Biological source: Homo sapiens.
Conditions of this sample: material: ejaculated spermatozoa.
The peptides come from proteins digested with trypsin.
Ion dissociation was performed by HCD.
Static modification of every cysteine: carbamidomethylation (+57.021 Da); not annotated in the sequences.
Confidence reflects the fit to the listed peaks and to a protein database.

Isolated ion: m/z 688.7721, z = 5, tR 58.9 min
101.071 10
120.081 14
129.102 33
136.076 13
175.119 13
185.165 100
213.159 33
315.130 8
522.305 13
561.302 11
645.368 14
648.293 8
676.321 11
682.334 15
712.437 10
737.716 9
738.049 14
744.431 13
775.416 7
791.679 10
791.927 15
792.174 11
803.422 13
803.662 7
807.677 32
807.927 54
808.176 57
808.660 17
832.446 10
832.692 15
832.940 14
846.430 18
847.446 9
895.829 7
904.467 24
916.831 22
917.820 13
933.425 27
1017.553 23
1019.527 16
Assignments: imm(Q) = 101.071, imm(F) = 120.081, imm(Y) = 136.076, y1 = 175.119, a2 = 185.165, b2 = 213.159, y5 = 645.368, y6 = 744.431, b21^3 = 775.416, y7 = 904.467, y23^3 = 916.831, y8 = 1017.553
Best hit: IVGSTSFPVKAYVM(ox)LHQKSPHVLCVTQQLR, 90%
PTMs: oxidation on M14
Elemental formula: C154H251N43O42S2
Matched intensity: 38%
Cleavages seen: 8 of 29
Taxon: Homo sapiens
Measured neutral mass: 3438.824 Da
Stretches of unproven order: I1-V2, G3-F7, P8-H21, T26-L29